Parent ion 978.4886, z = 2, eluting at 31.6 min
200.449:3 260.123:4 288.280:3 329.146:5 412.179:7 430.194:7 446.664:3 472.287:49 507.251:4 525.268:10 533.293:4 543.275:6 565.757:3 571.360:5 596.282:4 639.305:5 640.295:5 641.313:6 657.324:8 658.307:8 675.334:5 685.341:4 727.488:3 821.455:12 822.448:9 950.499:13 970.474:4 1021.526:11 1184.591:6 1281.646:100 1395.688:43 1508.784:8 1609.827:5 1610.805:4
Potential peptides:
* TGTSTLNPYAESYVPISR (secure)
PTMs: none
Chemical formula: C86H134N22O30
Theoretical neutral mass: 1954.9636 Da
Bond coverage: 11 of 17
Peaks accounted for:
mz,ion
260.123,b3+
329.146,b4-H2O+
430.194,b5-H2O+
472.287,y4+
543.275,b6-H2O+
571.360,y5+
657.324,b7-H2O+
658.307,b7-NH3+
675.334,b7+
821.455,y7+
950.499,y8+
1021.526,y9+
1184.591,y10+
1281.646,y11+
1395.688,y12+
1508.784,y13+
1609.827,y14+

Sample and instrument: Species: Nicotiana benthamiana. Protease: trypsin. Acquisition details: instrument Q Exactive, fragmentation HCD.